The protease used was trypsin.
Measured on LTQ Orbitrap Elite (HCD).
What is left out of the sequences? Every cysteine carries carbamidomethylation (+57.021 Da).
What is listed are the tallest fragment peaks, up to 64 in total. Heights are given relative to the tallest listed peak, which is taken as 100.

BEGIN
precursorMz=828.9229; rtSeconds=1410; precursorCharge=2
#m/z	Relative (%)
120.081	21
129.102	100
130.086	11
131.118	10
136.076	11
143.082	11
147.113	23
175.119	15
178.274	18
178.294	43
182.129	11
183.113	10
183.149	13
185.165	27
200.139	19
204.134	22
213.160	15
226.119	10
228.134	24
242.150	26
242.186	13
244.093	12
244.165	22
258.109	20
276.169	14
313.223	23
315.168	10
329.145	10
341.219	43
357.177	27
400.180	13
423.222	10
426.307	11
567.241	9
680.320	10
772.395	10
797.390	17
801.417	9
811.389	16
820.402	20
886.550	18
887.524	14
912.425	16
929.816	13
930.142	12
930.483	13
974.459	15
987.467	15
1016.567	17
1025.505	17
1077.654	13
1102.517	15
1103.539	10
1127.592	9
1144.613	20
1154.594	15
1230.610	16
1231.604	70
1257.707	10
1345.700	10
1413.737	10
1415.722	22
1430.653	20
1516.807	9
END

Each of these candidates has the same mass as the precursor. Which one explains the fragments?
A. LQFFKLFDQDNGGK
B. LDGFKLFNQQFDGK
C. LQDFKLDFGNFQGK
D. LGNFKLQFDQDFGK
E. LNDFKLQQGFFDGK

Which one? C, LQDFKLDFGNFQGK. Totals of matched b and y ions: 5 for A, 3 for B, 7 for C, 3 for D and 4 for E.

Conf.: high, 99%
Peaks accounted for: imm(F) 120.081, y1-H2O 129.102, y1-NH3 130.086, y1 147.113, y2 204.134, b2 242.150, y3-NH3 315.168, b3 357.177, y7 797.390, parent-NH3++ 820.402, y8 912.425, y9 1025.505